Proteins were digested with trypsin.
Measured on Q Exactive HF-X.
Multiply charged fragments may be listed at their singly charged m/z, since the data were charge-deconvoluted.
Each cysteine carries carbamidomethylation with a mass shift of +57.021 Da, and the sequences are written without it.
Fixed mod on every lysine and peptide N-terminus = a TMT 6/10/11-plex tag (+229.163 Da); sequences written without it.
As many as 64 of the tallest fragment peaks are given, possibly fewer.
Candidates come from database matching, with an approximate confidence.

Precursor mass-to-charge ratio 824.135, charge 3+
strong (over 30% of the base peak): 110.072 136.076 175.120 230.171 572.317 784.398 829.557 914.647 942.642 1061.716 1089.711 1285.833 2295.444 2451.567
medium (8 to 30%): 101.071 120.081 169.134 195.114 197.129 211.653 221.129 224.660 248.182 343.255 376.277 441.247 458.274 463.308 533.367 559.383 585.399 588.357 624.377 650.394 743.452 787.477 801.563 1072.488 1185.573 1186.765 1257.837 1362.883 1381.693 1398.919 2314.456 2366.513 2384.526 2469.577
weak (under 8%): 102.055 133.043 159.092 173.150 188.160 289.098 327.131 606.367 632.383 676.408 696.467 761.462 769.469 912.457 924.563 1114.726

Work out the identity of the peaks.
175.120: y1 +R
458.274: y4 +PSV
572.317: y5 +N
784.398: y7 +PD
912.457: y8 +Q
1072.488: y9 +C
1185.573: y10 +L
1381.693: y12 +PV
343.255: b1 +L
829.557: b3 +KE
942.642: b4 +L
1089.711: b5 +F
1186.765: b6 +P
1285.833: b7 +V
1398.919: b8 +L
441.247: y4-NH3
221.129: y4-NH3^2
463.308: b4-NH3^2
801.563: a3
914.647: a4
1061.716: a5
1257.837: a7
169.134: internal PV-CO
197.129: internal PV
289.098: internal CQ
327.131: internal PDN
101.071: imm(Q)
102.055: imm(E)
120.081: imm(F)
133.043: imm(C(cam))
230.171: tag ion

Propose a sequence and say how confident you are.
LKELFPVLCQPDNPSVR
ID confidence: firm, 99%